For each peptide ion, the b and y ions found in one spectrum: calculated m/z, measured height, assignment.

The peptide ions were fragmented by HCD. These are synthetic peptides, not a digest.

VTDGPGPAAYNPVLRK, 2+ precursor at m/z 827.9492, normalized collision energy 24
- (612.419 9.1) = y5
- (641.867 27.3) = y12++
- (670.378 100.0) = y13++
- (727.891 27.3) = y14++
- (778.415 9.1) = y15++
- (889.525 9.1) = y7
- (1128.652 18.2) = y10

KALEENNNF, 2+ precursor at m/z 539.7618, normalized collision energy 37
- (166.086 100.0) = y1
- (200.139 31.6) = b2
- (280.129 17.4) = y2
- (313.223 97.0) = b3
- (343.179 1.0) = b6++
- (394.172 3.1) = y3
- (400.201 9.2) = b7++
- (442.266 74.5) = b4
- (571.309 61.2) = b5
- (637.258 2.0) = y5
- (685.352 53.1) = b6
- (799.394 49.0) = b7
- (879.384 9.2) = y7
- (913.437 15.3) = b8

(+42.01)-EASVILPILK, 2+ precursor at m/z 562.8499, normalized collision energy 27
- (147.113 5.0) = y1
- (243.098 21.0) = b2
- (260.197 4.0) = y2
- (330.130 17.0) = b3
- (373.281 1.0) = y3
- (398.289 7.0) = y7++
- (429.198 17.0) = b4
- (441.805 3.0) = y8++
- (470.334 34.0) = y4
- (477.323 5.0) = y9++
- (542.282 16.0) = b5
- (583.418 34.0) = y5
- (655.366 4.0) = b6
- (696.502 100.0) = y6
- (752.419 1.0) = b7
- (795.570 26.0) = y7
- (865.503 1.0) = b8
- (882.602 19.0) = y8
- (953.639 9.0) = y9

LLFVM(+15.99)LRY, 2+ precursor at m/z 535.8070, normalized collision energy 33
- (182.081 24.0) = y1
- (227.175 37.0) = b2
- (338.182 3.0) = y2
- (374.244 5.0) = b3
- (422.723 11.0) = y6++
- (451.266 7.0) = y3
- (598.302 32.0) = y4
- (697.370 33.0) = y5
- (844.439 100.0) = y6
- (957.523 12.0) = y7

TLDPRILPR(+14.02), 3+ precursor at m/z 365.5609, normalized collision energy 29
- (189.135 1.0) = y1
- (215.139 3.0) = b2
- (286.187 1.0) = y2
- (330.166 1.0) = b3
- (334.732 1.0) = y5++
- (383.258 100.0) = y6++
- (399.271 1.0) = y3
- (497.314 1.0) = y8++
- (512.355 4.0) = y4

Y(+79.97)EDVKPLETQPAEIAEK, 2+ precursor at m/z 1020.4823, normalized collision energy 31
- (147.113 11.0) = y1
- (276.155 9.0) = y2
- (347.193 23.0) = y3
- (373.080 47.0) = b2
- (460.277 12.0) = y4
- (488.106 53.0) = b3
- (587.175 10.0) = b4
- (727.398 36.0) = y13++
- (757.409 44.0) = y7
- (776.933 34.0) = y14++
- (986.515 12.0) = y9
- (1283.556 27.0) = b10
- (1325.695 100.0) = y12

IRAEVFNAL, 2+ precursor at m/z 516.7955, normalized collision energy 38
- (132.102 38.0) = y1
- (203.139 20.0) = y2
- (235.640 2.0) = b4++
- (270.192 7.0) = b2
- (341.230 2.0) = b3
- (451.248 6.0) = b8++
- (470.272 72.0) = b4
- (569.341 100.0) = b5
- (716.409 60.0) = b6
- (830.452 94.0) = b7
- (901.489 10.0) = b8

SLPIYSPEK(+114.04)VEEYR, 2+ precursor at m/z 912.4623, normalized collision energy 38
- (175.119 21.0) = y1
- (201.123 18.0) = b2
- (298.176 25.0) = b3
- (338.182 43.0) = y2
- (467.225 14.0) = y3
- (582.288 24.0) = y8++
- (596.267 18.0) = y4
- (695.336 18.0) = y5
- (937.474 28.0) = y6
- (1066.516 12.0) = y7
- (1163.569 100.0) = y8
- (1250.601 71.0) = y9
- (1413.664 69.0) = y10
- (1526.749 9.0) = y11
- (1623.801 8.0) = y12

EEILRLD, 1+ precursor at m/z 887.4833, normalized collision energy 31
- (247.129 9.0) = y2
- (259.092 44.0) = b2
- (372.177 43.0) = b3
- (403.230 14.0) = y3
- (485.261 12.0) = b4
- (516.314 9.0) = y4
- (629.398 62.0) = y5
- (641.362 100.0) = b5
- (754.446 70.0) = b6
- (758.441 30.0) = y6

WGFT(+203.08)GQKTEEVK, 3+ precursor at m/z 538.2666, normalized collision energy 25
- (147.113 35.0) = y1
- (244.108 29.0) = b2
- (246.181 100.0) = y2
- (375.224 13.0) = y3
- (391.176 14.0) = b3
- (459.748 4.0) = y8++
- (605.314 24.0) = y5
- (685.346 7.0) = y10++
- (713.857 52.0) = y11++
- (733.409 7.0) = y6
- (861.468 5.0) = y7
- (918.489 26.0) = y8